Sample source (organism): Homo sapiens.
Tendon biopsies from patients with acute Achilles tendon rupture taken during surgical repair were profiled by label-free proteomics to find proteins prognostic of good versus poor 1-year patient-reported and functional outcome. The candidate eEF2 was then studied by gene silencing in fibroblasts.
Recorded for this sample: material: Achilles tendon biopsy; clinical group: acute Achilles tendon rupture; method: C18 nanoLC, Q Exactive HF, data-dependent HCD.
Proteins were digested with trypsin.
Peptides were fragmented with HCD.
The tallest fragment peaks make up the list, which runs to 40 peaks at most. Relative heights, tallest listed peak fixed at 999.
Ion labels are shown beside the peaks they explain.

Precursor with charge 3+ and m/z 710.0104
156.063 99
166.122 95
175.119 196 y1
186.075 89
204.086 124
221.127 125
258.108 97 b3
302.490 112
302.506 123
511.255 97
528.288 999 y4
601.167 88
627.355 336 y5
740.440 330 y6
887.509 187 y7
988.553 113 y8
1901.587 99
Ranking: {"AGESQDKC[+57.0215]TYTFIVPQQR": "good"}
PTMs: carbamidomethylation on C8
Error: +1.8 ppm
Intensity explained: 68%
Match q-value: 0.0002
Protein match: Angiopoietin-related protein 2 (ANGPTL2, Q9UKU9)
Position in protein: 47-64
Protein's organism: Homo sapiens
Order not fixed by the main ion series: A1-E3, S4-Y10, P15-Q17